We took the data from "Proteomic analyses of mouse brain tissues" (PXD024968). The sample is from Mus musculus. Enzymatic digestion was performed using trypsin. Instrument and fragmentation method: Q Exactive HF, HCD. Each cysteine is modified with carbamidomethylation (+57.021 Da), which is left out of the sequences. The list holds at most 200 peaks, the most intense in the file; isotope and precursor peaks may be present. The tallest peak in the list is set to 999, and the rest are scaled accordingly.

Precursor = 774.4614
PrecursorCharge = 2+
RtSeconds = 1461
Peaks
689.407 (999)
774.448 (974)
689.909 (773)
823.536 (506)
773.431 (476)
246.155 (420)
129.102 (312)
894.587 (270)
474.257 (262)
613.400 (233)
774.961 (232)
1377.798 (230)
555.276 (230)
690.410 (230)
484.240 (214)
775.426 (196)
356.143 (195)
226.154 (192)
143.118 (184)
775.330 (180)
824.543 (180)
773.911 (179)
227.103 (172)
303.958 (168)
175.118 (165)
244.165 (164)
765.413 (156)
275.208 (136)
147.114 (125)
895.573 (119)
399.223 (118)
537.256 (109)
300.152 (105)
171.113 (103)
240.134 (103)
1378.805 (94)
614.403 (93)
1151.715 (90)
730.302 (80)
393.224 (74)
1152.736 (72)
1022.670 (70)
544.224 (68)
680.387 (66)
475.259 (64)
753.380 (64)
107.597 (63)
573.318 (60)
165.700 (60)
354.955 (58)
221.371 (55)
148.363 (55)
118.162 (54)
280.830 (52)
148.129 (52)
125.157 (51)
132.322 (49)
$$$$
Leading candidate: AVPEEKAPLPIQKK (99%)
Chemical formula: C71H122N18O20
Cleavages seen: 8 of 13
Protein's organism: Mus musculus
Order not shown by the fragments: A1-V2, P3-E4, P8-L9, P10-Q12
Ions assigned: 129.102 y1-H2O, 143.118 a2, 147.114 y1, 171.113 b2, 227.103 PE internal, 275.208 y2, 356.143 PEE internal, 484.240 PEEK internal, 555.276 PEEKA internal, 613.400 y5, 614.403 y5 13C, 689.407 y12 2+, 689.909 y12 2+ 13C, 690.410 y12 2+ 13C2, 823.536 y7, 824.543 y7 13C, 894.587 y8, 1022.670 y9, 1151.715 y10, 1377.798 y12, 1378.805 y12 13C